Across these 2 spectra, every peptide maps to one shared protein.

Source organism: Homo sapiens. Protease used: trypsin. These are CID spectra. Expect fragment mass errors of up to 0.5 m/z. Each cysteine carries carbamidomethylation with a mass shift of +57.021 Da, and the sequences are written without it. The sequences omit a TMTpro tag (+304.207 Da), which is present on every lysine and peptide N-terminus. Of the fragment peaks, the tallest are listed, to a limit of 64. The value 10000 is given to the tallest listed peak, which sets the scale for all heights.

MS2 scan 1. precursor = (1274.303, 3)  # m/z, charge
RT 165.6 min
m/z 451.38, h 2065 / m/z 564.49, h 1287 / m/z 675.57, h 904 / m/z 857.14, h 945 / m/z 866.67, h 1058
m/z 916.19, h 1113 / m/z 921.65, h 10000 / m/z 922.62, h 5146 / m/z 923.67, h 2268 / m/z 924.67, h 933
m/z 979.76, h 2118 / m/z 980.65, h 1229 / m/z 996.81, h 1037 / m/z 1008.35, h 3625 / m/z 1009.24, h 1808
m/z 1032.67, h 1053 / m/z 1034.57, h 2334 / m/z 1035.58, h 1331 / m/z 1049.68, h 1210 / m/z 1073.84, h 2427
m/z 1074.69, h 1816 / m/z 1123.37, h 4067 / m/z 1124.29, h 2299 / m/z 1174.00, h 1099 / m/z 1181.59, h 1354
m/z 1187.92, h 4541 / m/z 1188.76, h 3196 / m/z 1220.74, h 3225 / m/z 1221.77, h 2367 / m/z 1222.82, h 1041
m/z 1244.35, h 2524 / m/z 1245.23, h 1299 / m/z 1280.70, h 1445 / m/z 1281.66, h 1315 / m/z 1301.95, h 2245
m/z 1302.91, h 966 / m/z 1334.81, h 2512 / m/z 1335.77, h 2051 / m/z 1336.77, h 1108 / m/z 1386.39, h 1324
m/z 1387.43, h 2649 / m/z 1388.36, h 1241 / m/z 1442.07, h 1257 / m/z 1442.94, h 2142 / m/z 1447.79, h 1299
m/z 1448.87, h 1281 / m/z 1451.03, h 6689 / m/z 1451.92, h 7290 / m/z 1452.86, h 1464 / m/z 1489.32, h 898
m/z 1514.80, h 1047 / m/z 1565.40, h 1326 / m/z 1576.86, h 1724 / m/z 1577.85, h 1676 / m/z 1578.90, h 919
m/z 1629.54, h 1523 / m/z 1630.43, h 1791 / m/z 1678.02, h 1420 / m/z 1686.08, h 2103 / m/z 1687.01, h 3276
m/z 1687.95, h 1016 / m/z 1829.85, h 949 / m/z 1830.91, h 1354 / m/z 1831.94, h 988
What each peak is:
451.38  y1 +K
564.49  y2 +I
921.65  y5 +PME
1049.68  y6 +Q
1220.74  y8 +GN
1334.81  y9 +N
1447.79  y10 +L
1576.86  y11 +E
996.81  y15^2
1451.92  y23^2
1034.57  b7
1181.59  b8 +F
1280.70  b9 +V
1514.80  b11 +SF
1829.85  b14 +SEV
979.76  b15^2 +Q
1008.35  b16^2 +G
1073.84  b17^2 +M
1123.37  b18^2 +V
1187.92  b19^2 +E
1244.35  b20^2 +L
1451.03  b24^2
1629.54  b27^2 +PME
1686.08  b28^2 +I
1032.67  y6-NH3
1442.94  y23-H2O^2
675.57  y3-H2O or b10-H2O^2
922.62  y5 M+1
1035.58  b7 M+1
1221.77  y8 M+1
1281.66  b9 M+1
1335.77  y9 M+1
1448.87  y10 M+1
1577.85  y11 M+1
Interpretation: HGFESGDFVSFSEVQGMVELNGNQPMEIK (near certain, 99%)

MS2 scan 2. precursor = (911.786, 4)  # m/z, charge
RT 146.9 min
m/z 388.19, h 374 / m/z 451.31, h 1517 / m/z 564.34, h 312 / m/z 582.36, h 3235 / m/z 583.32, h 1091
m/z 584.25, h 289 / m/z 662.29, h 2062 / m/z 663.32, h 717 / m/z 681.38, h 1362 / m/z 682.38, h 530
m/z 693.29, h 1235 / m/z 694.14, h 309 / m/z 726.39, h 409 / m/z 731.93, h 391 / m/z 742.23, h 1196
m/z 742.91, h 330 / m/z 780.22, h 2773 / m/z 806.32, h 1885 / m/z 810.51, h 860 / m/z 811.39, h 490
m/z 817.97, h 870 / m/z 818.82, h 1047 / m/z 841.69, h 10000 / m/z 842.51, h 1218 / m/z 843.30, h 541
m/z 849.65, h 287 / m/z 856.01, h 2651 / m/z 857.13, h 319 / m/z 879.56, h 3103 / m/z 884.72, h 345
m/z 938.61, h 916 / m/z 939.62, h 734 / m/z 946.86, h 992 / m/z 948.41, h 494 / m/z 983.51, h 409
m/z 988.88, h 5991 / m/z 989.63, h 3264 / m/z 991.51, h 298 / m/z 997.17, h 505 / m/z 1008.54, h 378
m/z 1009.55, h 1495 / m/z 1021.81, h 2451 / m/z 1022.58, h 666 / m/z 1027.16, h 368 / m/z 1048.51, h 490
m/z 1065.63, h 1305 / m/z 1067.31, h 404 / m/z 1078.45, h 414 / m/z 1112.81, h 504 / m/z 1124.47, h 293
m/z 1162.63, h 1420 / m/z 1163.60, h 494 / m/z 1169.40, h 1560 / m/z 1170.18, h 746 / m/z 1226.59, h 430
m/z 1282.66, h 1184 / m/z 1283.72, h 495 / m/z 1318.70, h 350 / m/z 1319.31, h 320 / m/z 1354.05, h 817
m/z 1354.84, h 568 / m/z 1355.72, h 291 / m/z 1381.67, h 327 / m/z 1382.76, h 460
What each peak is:
451.31  y1 +K
582.36  y2 +M
681.38  y3 +V
810.51  y4 +E
938.61  y5 +Q
1009.55  y6 +A
1382.76  b8
806.32  b10^2 +DL
841.69  b11^2 +A
946.86  b13^2 +PI
1112.81  b16^2 +NAF
1169.40  b17^2 +I
1282.66  b20^2 +GGL
1354.05  b22^2 +AA
564.34  y2-H2O
991.51  y6-H2O
1008.54  y17-H2O^2
583.32  y2 M+1
682.38  y3 M+1
811.39  y4 M+1
Interpretation: KLAYVAAGDLAPINAFIGGLAAQEVMK (near certain, 99%)

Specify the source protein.
Ubiquitin-like modifier-activating enzyme 1 (UBA1, P22314).

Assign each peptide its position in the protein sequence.
HGFESGDFVSFSEVQGMVELNGNQPMEIK (240-268), KLAYVAAGDLAPINAFIGGLAAQEVMK (385-411).

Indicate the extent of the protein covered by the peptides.
Covered: 56 of 1058 residues = 5%.